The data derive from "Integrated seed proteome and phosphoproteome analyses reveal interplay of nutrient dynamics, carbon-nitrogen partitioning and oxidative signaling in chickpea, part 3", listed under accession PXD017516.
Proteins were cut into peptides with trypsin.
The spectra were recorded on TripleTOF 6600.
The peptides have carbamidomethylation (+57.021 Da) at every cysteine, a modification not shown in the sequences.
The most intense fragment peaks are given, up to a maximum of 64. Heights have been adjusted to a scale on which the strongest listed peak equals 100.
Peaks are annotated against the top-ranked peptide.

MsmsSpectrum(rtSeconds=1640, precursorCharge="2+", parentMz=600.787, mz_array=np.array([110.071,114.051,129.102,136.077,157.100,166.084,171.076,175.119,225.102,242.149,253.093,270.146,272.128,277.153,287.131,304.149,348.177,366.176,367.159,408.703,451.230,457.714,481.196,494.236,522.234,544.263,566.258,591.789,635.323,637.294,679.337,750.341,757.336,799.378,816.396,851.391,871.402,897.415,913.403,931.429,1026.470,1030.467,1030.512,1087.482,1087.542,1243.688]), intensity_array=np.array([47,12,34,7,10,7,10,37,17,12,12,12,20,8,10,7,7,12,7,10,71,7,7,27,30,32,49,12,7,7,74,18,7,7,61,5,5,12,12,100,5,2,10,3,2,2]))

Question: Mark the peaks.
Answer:
110.071  immonium H
171.076  b2
175.119  y1
242.149  a3
253.093  internal DH
270.146  b3
287.131  y2-NH3
366.176  internal DHL
367.159  b4-H2O
408.703  y6²⁺
451.230  y3
494.236  a5
522.234  b5
544.263  y9²⁺
566.258  y4
591.789  prec-H2O²⁺
635.323  b6
679.337  y5
750.341  b7
799.378  y6-NH3
816.396  y6
897.415  b8
913.403  y7-H2O
931.429  y7
1026.470  b9
1030.512  y8

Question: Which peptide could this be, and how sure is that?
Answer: (ac)-AGVDHLDFER (firm)

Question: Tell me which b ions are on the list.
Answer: b2, b3, b5, b6, b7, b8 and b9.